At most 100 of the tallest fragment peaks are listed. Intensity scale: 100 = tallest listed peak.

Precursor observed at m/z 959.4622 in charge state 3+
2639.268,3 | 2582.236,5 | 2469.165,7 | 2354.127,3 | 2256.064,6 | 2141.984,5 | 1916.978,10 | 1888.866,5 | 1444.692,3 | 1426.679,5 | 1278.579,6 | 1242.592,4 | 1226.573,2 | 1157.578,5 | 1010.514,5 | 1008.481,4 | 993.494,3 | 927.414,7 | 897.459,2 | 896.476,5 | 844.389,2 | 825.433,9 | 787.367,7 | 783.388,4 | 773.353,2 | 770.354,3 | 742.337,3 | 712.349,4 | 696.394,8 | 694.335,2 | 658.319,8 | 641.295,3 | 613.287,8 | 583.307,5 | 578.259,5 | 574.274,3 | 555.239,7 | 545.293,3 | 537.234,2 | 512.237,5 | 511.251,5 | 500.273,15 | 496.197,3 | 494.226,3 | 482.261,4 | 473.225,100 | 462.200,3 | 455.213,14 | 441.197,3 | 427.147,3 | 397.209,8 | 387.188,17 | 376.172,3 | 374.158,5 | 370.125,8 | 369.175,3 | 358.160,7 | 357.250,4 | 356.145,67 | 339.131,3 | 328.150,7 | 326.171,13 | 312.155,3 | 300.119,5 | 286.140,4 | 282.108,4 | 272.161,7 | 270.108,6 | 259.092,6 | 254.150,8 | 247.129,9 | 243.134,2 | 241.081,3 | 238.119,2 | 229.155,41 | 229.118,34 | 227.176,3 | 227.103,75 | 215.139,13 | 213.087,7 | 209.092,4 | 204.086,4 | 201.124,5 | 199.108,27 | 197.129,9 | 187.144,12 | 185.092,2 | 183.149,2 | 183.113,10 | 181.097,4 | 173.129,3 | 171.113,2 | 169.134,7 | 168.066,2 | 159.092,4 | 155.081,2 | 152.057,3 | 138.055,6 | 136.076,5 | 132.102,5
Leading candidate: EVPAESVTVWIDPLDATQEYTEDLR
Probability correct: 60%
Could also be: none in contention
Observed mass: 2875.365 Da
Labelled peaks:
229.118: b2
326.171: b3
397.209: b4
613.287: b6
136.076: Y immonium
201.124: a2
712.349: b7
159.092: W immonium
694.335: b7-18

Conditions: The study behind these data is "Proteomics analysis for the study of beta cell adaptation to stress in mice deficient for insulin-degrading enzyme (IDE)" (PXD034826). Taxon: Mus musculus. Conditions of this sample: strain: NOD; material: pancreatic islets. For digestion, trypsin was used. The spectra were recorded on timsTOF. Multiply charged fragments may be listed at their singly charged m/z, since the data were charge-deconvoluted.